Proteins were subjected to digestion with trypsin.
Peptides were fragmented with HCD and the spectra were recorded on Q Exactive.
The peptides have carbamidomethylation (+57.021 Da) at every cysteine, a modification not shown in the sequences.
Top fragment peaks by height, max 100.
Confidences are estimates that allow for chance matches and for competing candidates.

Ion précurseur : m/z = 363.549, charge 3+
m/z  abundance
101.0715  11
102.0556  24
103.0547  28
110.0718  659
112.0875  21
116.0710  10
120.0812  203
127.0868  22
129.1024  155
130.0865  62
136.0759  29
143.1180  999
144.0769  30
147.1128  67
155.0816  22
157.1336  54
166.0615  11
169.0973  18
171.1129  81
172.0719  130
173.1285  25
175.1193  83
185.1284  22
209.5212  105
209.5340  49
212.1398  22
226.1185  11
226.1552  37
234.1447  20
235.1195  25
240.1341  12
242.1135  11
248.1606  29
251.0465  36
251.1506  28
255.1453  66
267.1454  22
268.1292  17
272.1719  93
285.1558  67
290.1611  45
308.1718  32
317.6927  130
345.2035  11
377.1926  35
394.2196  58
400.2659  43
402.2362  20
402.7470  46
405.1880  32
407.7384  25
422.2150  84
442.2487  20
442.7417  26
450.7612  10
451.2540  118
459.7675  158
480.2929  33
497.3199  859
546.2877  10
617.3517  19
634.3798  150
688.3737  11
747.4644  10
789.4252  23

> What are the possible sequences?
{"GINGLHPKPR": "firm, 99%"}

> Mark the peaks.
110.0718 is imm. H, 112.0875 is imm. R-NH3, 143.1180 is a2, 144.0769 is int(NG-CO), 171.1129 is b2, 172.0719 is int(NG), 175.1193 is y1, 226.1552 is int(PK), 235.1195 is int(HP), 251.1506 is int(LH), 255.1453 is y2-NH3, 267.1454 is b3-H2O, 268.1292 is b3-NH3, 272.1719 is y2, 285.1558 is b3, 308.1718 is int(GLH), 317.6927 is y5^2, 400.2659 is y3, 402.7470 is y7^2, 422.2150 is int(NGLH), 451.2540 is y8-NH3^2, 459.7675 is y8^2, 480.2929 is y4-NH3, 497.3199 is y4, 617.3517 is y5-NH3, 634.3798 is y5, 747.4644 is y6

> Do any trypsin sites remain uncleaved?
Count: 0.